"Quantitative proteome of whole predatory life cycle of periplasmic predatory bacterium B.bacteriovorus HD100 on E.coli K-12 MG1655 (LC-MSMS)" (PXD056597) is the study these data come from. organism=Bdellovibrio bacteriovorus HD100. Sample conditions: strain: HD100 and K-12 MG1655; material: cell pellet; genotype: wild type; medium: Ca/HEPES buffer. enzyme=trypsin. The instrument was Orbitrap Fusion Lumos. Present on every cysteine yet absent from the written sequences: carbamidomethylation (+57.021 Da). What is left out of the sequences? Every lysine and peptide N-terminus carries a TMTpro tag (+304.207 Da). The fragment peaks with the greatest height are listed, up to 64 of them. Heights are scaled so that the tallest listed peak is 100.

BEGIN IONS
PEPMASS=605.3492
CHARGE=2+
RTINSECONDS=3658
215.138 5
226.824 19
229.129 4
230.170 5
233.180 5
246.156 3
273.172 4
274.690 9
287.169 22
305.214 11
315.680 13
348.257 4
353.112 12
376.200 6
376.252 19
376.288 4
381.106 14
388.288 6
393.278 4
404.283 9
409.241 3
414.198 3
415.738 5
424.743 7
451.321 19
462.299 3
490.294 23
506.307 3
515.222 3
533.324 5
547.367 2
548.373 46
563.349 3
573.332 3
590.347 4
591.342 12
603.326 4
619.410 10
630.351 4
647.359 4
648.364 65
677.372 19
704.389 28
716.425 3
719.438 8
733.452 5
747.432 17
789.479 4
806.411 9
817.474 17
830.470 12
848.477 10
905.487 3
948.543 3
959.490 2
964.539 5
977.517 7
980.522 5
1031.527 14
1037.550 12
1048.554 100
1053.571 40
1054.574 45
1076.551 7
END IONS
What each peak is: y2 +AR = 246.156; y4 +LF = 506.307; y6 +GN = 677.372; y7 +E = 806.411; b1 +V = 404.283; b2 +E = 533.324; b3 +G = 590.347; b4 +N = 704.389; b5 +L = 817.474; b6 +F = 964.539; y2-NH3 = 229.129; y3-NH3 = 376.200; y5-NH3 = 603.326; a1 = 376.288; a5 = 789.479; tag ion = 305.214
Ranked matches: {"VEGNLFAR": "almost certain"}
Elemental formula: C48[13C]7H89N13[15N]2O15
Calculated mass: 1208.6838 Da
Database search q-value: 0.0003
Measured neutral mass: 1208.684 Da
Order not fixed by the main ion series: A7-R8